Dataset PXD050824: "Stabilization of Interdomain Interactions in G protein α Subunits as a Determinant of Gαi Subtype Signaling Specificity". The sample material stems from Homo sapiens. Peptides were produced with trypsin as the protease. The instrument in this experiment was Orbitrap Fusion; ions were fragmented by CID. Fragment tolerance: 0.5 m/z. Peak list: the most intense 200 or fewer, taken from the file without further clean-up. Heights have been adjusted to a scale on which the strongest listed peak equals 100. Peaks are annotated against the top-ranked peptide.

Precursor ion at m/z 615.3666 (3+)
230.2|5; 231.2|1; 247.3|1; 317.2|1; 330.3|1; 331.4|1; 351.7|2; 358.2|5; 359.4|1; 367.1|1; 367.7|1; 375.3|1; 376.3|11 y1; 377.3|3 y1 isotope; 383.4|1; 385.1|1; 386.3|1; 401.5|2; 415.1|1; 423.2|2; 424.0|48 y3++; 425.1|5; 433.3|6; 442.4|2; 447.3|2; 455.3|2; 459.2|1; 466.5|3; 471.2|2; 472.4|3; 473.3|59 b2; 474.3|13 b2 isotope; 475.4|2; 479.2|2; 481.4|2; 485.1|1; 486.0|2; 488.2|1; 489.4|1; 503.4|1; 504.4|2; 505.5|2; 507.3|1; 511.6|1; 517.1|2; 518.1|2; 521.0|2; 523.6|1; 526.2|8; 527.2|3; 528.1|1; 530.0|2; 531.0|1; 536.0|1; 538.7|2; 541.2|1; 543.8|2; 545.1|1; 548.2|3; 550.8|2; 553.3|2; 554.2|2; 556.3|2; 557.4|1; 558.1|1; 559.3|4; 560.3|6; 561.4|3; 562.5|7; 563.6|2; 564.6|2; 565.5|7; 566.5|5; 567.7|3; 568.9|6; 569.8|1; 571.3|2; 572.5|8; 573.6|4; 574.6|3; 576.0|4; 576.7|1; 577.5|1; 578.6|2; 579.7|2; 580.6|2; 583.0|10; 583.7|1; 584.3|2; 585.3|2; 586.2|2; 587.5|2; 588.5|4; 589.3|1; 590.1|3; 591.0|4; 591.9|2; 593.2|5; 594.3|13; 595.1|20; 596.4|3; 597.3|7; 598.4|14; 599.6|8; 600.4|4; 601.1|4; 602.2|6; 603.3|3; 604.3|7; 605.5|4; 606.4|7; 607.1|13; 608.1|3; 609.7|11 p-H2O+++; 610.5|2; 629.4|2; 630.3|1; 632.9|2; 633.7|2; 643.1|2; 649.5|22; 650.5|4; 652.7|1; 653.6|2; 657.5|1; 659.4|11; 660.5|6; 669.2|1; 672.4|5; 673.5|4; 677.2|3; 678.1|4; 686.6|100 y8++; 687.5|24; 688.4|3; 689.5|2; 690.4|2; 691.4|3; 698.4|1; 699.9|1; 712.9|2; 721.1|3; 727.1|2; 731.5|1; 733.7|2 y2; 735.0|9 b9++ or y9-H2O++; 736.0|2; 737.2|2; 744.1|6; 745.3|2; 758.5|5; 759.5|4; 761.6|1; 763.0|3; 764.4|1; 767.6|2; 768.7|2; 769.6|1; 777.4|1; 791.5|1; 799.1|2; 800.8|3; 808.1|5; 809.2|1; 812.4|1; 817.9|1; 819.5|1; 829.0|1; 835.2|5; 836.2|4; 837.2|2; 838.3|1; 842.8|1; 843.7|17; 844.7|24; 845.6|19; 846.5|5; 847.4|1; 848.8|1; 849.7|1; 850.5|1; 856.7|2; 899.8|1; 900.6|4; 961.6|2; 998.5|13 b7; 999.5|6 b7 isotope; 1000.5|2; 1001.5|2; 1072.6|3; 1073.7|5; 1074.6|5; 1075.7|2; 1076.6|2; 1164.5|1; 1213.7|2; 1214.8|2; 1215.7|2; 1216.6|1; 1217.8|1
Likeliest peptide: (+229.16)-QDPQNADLK(+229.16)K(+229.16)
Match probability: 0.98
Molecular formula: C72[13C]12H141N18[15N]3O24
Cleavages seen: 4 of 9
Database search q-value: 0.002
Taxon: Homo sapiens
Observed mass: 1843.078 Da
Residues whose order the peaks leave open: Q1-D2, P3-D7